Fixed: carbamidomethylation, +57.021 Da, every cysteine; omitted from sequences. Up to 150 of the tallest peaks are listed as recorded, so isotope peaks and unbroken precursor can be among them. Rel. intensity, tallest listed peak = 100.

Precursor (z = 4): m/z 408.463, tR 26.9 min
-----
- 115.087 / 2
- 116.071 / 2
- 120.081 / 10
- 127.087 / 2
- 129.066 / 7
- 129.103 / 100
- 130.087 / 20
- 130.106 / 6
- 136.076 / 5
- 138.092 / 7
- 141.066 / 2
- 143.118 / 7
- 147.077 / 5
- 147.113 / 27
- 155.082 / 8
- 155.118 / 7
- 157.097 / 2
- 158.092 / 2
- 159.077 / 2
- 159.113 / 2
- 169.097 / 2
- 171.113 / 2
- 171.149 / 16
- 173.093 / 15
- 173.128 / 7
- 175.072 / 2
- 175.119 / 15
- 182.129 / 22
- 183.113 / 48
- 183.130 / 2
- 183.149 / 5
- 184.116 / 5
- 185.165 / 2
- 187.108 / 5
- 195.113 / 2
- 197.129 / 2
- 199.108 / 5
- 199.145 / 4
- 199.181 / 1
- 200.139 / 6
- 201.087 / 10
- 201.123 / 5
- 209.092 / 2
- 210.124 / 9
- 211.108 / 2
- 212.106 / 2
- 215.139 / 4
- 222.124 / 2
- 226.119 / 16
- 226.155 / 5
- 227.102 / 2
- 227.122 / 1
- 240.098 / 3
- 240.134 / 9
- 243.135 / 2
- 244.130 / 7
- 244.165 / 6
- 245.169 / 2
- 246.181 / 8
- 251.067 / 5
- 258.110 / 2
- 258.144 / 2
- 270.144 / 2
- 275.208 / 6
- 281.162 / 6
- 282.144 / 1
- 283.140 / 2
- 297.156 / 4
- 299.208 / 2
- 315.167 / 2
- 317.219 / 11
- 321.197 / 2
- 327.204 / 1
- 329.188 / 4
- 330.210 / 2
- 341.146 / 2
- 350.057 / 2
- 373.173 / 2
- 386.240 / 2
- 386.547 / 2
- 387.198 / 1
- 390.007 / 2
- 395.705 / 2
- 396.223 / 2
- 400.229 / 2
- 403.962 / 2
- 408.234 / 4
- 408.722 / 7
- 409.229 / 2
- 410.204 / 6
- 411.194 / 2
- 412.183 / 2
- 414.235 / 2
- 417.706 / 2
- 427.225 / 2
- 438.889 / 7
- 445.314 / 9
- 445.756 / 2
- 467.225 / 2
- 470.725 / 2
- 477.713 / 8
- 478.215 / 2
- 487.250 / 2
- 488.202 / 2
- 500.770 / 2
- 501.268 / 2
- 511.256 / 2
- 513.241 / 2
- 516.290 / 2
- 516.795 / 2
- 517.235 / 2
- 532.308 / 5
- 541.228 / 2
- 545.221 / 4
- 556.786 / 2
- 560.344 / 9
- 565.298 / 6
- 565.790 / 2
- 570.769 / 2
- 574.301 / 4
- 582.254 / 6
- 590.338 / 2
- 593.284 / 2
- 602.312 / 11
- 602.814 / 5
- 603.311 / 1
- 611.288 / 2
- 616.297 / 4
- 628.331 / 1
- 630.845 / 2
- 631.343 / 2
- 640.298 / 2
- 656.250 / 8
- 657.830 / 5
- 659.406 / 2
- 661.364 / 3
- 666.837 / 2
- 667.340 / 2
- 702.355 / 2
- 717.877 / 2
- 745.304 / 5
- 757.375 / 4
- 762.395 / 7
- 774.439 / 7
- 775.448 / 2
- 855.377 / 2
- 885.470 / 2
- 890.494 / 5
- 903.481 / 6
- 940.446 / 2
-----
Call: QVAEGDKEDVDKAVK (almost certain)
Elemental formula: C68H115N19O27 | Bond coverage: 12 of 14 | Organism: Homo sapiens
Labelled peaks: 129.103 [y1-H2O], 130.087 [y1-NH3], 130.106 [y1-H2O isotope], 147.113 [y1], 159.113 [y3++], 200.139 [a2], 210.124 [b2-H2O], 211.108 [b2-NH3], 240.098 [AEG-H2O internal], 246.181 [y2], 258.110 [AEG internal], 281.162 [b3-H2O], 282.144 [b3-NH3], 299.208 [y3-H2O], 315.167 [DKA internal], 317.219 [y3], 330.210 [y6++], 373.173 [DKE internal], 403.962 [parent-H2O++++], 410.204 [b4-H2O], 411.194 [b4-NH3], 414.235 [VDKA internal], 445.314 [y4], 467.225 [b5-H2O], 477.713 [b9-H2O++], 478.215 [b9-H2O++ isotope], 488.202 [DKED internal], 516.290 [y9++], 516.795 [y9++ isotope], 560.344 [y5], 565.298 [y10-NH3++], 582.254 [b6-H2O], 602.312 [y11++], 602.814 [y11++ isotope], 603.311 [y11++ 2nd isotope], 657.830 [y12-H2O++], 659.406 [y6], 666.837 [y12++], 667.340 [y12++ isotope], 702.355 [y13++], 774.439 [y7], 775.448 [y7 isotope], 885.470 [y8-H2O], 903.481 [y8]

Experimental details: Taxonomy: Homo sapiens. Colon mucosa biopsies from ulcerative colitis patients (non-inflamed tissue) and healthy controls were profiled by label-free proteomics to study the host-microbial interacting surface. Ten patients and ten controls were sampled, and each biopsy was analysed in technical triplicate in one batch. Recorded for this sample: material: colon mucosa biopsy (sigmoid); clinical group: ulcerative colitis (non-inflamed tissue); method: nanoLC C18, Q Exactive Plus, positive DDA, label-free. Precursor fragmentation: HCD.